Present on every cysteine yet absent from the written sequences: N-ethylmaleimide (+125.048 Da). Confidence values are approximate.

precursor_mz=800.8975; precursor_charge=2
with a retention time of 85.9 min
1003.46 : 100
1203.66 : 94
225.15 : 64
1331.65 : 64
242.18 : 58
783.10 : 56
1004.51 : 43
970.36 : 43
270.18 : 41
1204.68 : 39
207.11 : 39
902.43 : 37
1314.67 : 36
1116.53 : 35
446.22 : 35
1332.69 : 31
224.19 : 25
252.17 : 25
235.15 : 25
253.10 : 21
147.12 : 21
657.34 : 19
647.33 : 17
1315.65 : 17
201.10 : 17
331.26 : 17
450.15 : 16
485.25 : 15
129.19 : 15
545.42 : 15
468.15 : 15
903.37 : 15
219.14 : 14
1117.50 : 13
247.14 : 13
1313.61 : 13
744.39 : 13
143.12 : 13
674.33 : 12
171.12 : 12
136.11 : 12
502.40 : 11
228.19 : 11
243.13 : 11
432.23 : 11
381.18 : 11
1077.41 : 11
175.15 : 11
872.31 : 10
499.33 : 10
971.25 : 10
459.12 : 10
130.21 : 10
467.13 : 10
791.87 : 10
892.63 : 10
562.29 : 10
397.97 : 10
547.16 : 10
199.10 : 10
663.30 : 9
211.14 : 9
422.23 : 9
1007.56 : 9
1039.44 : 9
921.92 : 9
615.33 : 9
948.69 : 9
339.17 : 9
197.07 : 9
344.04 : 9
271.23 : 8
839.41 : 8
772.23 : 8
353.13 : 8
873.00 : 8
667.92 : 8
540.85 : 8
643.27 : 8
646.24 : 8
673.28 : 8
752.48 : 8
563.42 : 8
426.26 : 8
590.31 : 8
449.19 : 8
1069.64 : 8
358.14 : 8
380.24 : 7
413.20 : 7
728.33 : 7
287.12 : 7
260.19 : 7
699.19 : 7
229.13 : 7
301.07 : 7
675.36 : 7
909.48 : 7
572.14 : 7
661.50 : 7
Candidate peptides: {"(ac)-QVQSLTCEVDALK": "80%"}
Peak labels: y1 +K (147.12); y2 +L (260.19); y3 +A (331.26); y4 +D (446.22); y5 +V (545.42); y6 +E (674.33); y7 +C (902.43); y8 +T (1003.46); y8^2 (502.40); y9 +L (1116.53); y10 +S (1203.66); y11 +Q (1331.65); b1 +(ac)-Q (171.12); b2 +V (270.18); b4 +QS (485.25); y1-18 (129.19); y11-17 (1314.67); b2-18 (252.17); b3-18 (380.24); b3-17 (381.18); b4-18 (467.13); b4-17 (468.15); b7-18 (909.48); b8-17 (1039.44); a1 (143.12); a2 (242.18); y6-17 or y11-18^2 (657.34); y11-18 or a11 (1313.61); precursor-18^2 (791.87); y6 isotope (675.36); y7 isotope (903.37); y8 isotope (1004.51); y9 isotope (1117.50); y10 isotope (1204.68); y11-17 isotope (1315.65); y11 isotope (1332.69)

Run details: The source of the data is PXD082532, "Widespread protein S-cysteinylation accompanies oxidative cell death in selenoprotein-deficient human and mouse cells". The study covers Homo sapiens and Mus musculus. Recorded for this sample: extract: in-gel tryptic digest. Proteolysis: trypsin. Instrument: Orbitrap Fusion Lumos (fragmentation by HCD). Fragment tolerance: 0.5 m/z.